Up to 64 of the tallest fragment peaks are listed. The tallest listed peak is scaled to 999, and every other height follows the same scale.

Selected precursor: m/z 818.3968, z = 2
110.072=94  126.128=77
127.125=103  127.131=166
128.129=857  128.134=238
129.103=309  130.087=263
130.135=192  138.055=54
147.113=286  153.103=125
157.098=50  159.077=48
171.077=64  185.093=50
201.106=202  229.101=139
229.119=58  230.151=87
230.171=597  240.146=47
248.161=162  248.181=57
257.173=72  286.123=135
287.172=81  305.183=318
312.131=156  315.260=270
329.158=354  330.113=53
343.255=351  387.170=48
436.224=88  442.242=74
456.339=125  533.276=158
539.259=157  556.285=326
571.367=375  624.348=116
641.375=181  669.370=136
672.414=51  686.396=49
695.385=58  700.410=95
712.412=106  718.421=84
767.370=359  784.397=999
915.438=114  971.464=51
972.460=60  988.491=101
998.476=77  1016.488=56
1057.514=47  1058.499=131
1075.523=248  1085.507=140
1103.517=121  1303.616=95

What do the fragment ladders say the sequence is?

The precursor ion at m/z 818.3968 carries charge 2+, so its neutral mass is 1634.779 Da.

y series | from C-terminus | start H2O + H+ (19.018):
y1 147.113: +128.095 = K
y2 248.161: +101.048 = T
y3 305.183: +57.022 = G
y4 436.224: +131.041 = M
y5 533.276: +97.052 = P
Final y -> MH+: 1102.51 = an open gap

From the N-terminus, the b series, with one proton (1.007) as its origin:
b 329.158: +328.151 = an open gap
b 442.242: +113.084 = L/I
b 556.285: +114.043 = N
b 669.370: +113.085 = L/I
b 784.397: +115.027 = maybe D
b 915.438: +131.041 = M
b 1016.488: +101.050 = T
b 1103.517: +87.029 = S

Putting the steps together: (328.151 Da)LNL(115.027 Da)MTSPMGTK. This is not a full sequence. L is written for L/I.

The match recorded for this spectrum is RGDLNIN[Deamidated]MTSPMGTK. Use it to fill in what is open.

RGD weighs 328.150, for the gap of 328.151.
N[Deamidated] weighs 115.027, for the gap of 115.027.
Total: 1634.776 Da calculated, 1634.779 Da from the precursor.

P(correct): 0.99
Peak assignments:
* 129.103 = y(1)-H2O
* 130.087 = y(1)-NH3
* 147.113 = y(1)
* 157.098 = internal-SP-CO
* 159.077 = internal-GT
* 185.093 = internal-SP
* 201.106 = internal-PM-CO
* 229.101 = internal-PM
* 229.119 = internal-DL
* 230.151 = y(2)-H2O
* 248.161 = y(2)
* 286.123 = internal-PMG
* 287.172 = y(3)-H2O
* 305.183 = y(3)
* 312.131 = b(3)-NH3
* 329.158 = b(3)
* 387.170 = internal-PMGT
* 436.224 = y(4)
* 442.242 = b(4)
* 533.276 = y(5)
* 539.259 = b(5)-NH3
* 556.285 = b(5)
* 641.375 = a(6)
* 669.370 = b(6)
* 767.370 = b(7)-NH3
* 784.397 = b(7)
* 915.438 = b(8)
* 988.491 = a(9)
* 998.476 = b(9)-H2O
* 1016.488 = b(9)
* 1075.523 = a(10)
* 1085.507 = b(10)-H2O
* 1103.517 = b(10)